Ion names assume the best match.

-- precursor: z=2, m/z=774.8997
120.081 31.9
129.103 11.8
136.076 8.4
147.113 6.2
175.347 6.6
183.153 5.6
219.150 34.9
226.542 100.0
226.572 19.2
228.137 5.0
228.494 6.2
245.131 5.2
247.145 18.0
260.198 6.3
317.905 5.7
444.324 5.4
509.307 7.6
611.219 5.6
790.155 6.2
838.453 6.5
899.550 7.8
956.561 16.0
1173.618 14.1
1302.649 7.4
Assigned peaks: y1 147.113; y2 260.198; y4 444.324; y8 899.550; y9 956.561; y11 1173.618; y12 1302.649; b2 247.145; y1-H2O 129.103; a2 219.150; int QV 228.137; F immonium 120.081
Proposed peptides:
1. VFEGC[Carbamidomethyl]GPQVMALLK	99%
Chemical formula: C69H113N17O19S2 | Calculated monoisotopic mass: 1547.7840 Da | Precursor mass error: +0.5 ppm | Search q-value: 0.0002 | Source protein: FAD/NAD-binding domain-containing protein (FOMPIDRAFT_151478, S8FJK7) | Residues whose order the peaks leave open: V1-F2, G4-C5, P7-M10, A11-L12

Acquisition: Taxonomy: Fomitopsis pinicola. The peptides come from proteins digested with trypsin. Instrument = Orbitrap Exploris 480.